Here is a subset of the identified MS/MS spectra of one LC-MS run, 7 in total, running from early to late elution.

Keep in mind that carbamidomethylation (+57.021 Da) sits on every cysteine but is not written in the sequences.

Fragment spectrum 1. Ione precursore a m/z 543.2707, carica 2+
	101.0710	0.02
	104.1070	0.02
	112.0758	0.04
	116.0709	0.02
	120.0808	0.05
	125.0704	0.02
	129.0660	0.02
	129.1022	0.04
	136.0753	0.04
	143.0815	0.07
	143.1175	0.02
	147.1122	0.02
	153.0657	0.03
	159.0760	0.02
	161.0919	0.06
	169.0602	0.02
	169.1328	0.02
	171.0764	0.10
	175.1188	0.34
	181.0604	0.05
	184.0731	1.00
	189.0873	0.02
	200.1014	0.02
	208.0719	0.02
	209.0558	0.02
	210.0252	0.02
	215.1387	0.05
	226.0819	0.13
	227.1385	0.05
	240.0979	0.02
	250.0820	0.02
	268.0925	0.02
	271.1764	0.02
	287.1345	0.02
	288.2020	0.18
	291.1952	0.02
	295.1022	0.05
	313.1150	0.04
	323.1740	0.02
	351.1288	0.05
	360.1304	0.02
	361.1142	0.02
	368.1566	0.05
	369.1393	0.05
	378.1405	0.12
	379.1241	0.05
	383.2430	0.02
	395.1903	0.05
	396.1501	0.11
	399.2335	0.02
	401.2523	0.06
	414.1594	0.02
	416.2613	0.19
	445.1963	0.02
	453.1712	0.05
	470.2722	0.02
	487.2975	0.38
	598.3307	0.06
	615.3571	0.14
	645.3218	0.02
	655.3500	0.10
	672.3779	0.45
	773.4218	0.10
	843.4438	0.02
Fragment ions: 175.1188: y1, 288.2020: y2, 416.2613: y3, 487.2975: y4, 615.3571: y5, 672.3779: y6, 773.4218: y7, 226.0819: b2, 313.1150: b3, 414.1594: b4, 271.1764: y2-NH3, 399.2335: y3-NH3, 470.2722: y4-NH3, 598.3307: y5-NH3, 655.3500: y6-NH3, 208.0719: b2-H2O, 209.0558: b2-NH3, 295.1022: b3-H2O, 396.1501: b4-H2O, 453.1712: b5-H2O, 159.0760: internal TG, 161.0919: internal ST-CO, 171.0764: internal ST-H2O, 189.0873: internal ST, 200.1014: internal QA, 287.1345: internal TGQ, 101.0710: imm Q
Candidates:
#1 [-17.0265]-QNSTGQAQIR (0.99)

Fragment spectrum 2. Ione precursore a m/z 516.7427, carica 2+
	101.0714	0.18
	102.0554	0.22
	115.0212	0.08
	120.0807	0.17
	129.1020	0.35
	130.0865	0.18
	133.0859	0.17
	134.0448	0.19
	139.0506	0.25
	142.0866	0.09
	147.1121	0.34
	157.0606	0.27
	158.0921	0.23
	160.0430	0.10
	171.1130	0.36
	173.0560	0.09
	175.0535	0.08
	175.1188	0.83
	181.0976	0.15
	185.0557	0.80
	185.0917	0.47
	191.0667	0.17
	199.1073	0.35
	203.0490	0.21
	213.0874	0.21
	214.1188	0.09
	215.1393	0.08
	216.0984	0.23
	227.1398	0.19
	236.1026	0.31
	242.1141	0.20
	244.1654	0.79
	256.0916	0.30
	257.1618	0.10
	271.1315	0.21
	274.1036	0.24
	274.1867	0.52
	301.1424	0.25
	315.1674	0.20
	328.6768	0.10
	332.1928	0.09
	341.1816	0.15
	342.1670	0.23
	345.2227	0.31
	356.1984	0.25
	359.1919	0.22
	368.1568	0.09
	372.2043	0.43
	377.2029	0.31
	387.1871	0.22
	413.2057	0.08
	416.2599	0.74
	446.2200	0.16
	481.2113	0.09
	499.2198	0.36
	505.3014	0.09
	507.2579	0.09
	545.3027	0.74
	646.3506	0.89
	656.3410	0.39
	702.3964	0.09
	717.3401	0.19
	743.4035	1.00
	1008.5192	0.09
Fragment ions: 175.1188: y1, 274.1867: y2, 345.2227: y3, 416.2599: y4, 545.3027: y5, 646.3506: y6, 743.4035: y7, 372.2043: y7²⁺, 203.0490: b1, 158.0921: y1-NH3, 257.1618: y2-NH3, 315.1674: y6-NH3²⁺, 175.0535: a1, 102.0554: imm E
Candidates:
#1 [+42.0106]-CSPTEAAVR (0.99)

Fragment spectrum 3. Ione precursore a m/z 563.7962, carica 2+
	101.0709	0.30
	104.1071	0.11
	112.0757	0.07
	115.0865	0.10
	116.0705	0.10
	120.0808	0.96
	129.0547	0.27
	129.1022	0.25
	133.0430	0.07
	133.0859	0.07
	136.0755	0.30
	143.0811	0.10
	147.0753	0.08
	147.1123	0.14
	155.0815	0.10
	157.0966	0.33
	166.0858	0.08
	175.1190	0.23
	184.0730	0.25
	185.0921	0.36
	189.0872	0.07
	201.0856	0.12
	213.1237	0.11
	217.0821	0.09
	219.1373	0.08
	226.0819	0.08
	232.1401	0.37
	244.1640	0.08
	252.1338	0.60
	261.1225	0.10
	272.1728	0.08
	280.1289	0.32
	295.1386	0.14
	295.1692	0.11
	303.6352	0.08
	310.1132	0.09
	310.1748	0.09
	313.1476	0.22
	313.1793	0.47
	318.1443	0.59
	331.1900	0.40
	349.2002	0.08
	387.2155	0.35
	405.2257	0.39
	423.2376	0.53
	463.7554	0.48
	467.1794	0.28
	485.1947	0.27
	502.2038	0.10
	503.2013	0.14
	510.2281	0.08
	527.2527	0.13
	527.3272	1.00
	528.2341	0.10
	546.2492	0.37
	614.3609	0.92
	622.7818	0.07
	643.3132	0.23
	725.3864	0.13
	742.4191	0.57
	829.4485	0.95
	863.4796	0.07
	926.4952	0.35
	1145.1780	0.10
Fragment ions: 175.1190: y1, 232.1401: y2, 527.3272: y5, 614.3609: y6, 742.4191: y7, 829.4485: y8, 926.4952: y9, 463.7554: y9²⁺, 201.0856: b2, 725.3864: y7-NH3, 280.1289: b3-H2O, 295.1386: internal PSQ-H2O, 313.1476: internal PSQ, 101.0709: imm Q
Candidates:
#1 [+42.0106]-GTPSQSPVVGR (0.99)

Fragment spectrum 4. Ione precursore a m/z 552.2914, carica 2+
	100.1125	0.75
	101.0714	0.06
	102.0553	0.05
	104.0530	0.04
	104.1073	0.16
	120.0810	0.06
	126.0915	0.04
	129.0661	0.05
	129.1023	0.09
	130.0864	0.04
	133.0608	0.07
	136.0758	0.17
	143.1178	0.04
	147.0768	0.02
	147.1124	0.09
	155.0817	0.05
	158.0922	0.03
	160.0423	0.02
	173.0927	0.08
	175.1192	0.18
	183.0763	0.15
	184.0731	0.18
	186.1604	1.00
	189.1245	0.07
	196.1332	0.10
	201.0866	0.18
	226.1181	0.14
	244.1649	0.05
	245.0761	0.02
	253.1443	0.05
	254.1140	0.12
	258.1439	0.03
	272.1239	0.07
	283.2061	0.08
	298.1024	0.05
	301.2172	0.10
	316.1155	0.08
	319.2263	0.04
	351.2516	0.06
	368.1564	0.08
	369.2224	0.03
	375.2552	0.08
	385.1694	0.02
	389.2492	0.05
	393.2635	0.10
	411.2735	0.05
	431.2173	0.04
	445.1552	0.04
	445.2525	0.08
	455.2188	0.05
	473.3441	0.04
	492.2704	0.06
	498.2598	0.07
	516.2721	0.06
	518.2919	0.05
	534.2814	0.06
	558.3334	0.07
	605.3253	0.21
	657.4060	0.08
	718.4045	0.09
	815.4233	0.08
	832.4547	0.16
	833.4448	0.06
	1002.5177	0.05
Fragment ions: 175.1192: y1, 389.2492: y3, 518.2919: y4, 605.3253: y5, 718.4045: y6, 832.4547: y7, 201.0866: b2, 272.1239: b3, 158.0922: y1-NH3, 815.4233: y7-NH3, 183.0763: b2-H2O, 254.1140: b3-H2O, 368.1564: b4-H2O, 173.0927: a2, 102.0553: imm E
Candidates:
#1 [+42.0106]-GTANLSETIR (0.90)

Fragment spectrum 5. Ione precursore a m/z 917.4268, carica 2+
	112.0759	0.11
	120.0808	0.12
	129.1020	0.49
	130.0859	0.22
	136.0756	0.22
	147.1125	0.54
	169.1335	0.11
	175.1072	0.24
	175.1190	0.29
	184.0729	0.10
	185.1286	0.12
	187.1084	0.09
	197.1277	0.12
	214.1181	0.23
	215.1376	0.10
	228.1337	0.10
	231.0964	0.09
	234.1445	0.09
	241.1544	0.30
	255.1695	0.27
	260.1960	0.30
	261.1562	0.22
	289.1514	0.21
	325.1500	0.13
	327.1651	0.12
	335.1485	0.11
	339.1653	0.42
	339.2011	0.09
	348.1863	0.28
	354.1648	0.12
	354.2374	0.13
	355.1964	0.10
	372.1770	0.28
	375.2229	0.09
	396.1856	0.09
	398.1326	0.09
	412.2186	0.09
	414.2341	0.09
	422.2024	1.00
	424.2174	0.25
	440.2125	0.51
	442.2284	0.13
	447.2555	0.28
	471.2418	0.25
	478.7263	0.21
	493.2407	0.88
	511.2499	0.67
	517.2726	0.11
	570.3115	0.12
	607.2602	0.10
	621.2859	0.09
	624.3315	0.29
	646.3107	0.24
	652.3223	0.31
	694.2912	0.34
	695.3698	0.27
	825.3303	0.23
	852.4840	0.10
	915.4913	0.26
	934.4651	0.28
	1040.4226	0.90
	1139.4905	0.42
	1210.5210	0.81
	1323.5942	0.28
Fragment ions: 175.1190: y1, 335.1485: y2, 607.2602: y5, 694.2912: y6, 825.3303: y7, 1040.4226: y9, 1139.4905: y10, 1210.5210: y11, 339.1653: b3, 440.2125: b4, 511.2499: b5, 624.3315: b6, 695.3698: b7, 422.2024: b4-H2O, 493.2407: b5-H2O, 197.1277: a2, 412.2186: a4, 185.1286: internal AI, 187.1084: internal VS, 228.1337: internal LN
Candidates:
#1 [-17.0265]-QLNTAIAVSQMSSGQCR (0.90)

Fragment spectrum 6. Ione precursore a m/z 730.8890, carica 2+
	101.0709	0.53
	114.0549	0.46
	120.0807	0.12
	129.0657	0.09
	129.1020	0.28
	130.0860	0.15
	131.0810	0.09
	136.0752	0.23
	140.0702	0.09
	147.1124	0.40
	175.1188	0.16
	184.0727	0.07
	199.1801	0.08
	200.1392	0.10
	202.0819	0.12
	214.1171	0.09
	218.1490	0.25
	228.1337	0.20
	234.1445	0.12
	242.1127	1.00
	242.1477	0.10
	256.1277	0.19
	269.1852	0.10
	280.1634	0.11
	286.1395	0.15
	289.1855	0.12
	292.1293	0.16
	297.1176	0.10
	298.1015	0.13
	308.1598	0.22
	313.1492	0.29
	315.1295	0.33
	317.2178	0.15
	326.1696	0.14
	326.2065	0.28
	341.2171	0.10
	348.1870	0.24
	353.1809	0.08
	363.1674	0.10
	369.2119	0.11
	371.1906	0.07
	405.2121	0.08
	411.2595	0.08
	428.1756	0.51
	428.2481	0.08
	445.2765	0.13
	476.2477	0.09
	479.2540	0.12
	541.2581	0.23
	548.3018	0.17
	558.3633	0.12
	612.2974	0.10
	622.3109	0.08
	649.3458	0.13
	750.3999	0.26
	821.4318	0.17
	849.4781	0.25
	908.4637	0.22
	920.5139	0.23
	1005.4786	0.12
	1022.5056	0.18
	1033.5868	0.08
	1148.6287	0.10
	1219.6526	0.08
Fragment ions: 147.1124: y1, 218.1490: y2, 317.2178: y3, 445.2765: y4, 558.3633: y5, 849.4781: y7, 920.5139: y8, 1148.6287: y10, 1219.6526: y11, 114.0549: b1, 242.1127: b2, 313.1492: b3, 428.1756: b4, 541.2581: b5, 612.2974: b6, 129.1020: y1-H2O, 130.0860: y1-NH3, 200.1392: y2-H2O, 428.2481: y4-NH3, 214.1171: a2, 228.1337: internal QV, 242.1477: internal QL, 292.1293: internal YQ, 315.1295: internal QAD, 341.2171: internal LQV, 363.1674: internal AYQ, 371.1906: internal ADLA, 405.2121: internal YQL, 476.2477: internal LAYQ, 101.0709: imm Q, 136.0752: imm Y
Candidates:
#1 [+42.0106]-AQADLAYQLQVAK (0.99)

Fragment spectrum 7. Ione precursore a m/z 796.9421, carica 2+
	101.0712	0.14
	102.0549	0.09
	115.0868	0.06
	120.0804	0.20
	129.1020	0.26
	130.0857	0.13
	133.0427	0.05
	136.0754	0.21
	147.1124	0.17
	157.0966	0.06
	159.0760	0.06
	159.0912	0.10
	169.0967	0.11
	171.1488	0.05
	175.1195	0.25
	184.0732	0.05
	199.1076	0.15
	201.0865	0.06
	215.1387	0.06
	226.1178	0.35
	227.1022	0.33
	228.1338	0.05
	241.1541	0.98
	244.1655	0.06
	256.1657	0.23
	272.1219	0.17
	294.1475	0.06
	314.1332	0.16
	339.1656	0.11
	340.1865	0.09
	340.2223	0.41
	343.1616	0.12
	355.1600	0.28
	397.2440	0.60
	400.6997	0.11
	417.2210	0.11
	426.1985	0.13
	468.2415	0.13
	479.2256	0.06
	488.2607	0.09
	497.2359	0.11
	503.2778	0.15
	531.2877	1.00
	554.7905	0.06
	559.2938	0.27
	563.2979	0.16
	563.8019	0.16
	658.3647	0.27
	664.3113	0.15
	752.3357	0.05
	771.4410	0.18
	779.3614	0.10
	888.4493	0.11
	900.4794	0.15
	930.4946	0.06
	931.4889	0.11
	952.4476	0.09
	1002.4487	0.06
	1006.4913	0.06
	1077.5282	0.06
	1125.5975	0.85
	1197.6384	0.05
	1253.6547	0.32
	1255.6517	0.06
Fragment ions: 175.1195: y1, 417.2210: y3, 488.2607: y4, 559.2938: y5, 658.3647: y6, 771.4410: y7, 900.4794: y8, 1125.5975: y10, 563.2979: y10²⁺, 1253.6547: y12, 241.1541: b2, 340.2223: b3, 397.2440: b4, 554.7905: y10-NH3²⁺, 129.1020: internal VG-CO, 157.0966: internal VG, 169.0967: internal AP, 226.1178: internal PQ, 228.1338: internal VGA, 256.1657: internal VVG, 355.1600: internal PQE, 426.1985: internal APQE, 468.2415: internal PQEI, 101.0712: imm Q, 102.0549: imm E, 563.8019: y10²⁺ isotope
Candidates:
#1 [+42.0106]-VVVGAPQEIVAANQR (0.99)

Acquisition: The biological source of the sample is Homo sapiens. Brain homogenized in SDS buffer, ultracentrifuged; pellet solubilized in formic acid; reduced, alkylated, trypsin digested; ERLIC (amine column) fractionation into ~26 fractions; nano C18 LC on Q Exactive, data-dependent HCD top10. Sample details: run type: fraction series; material: post-mortem brain tissue; clinical group: dementia; fraction: ERLIC fraction 08. The digestion used trypsin. Peptides were fragmented with HCD.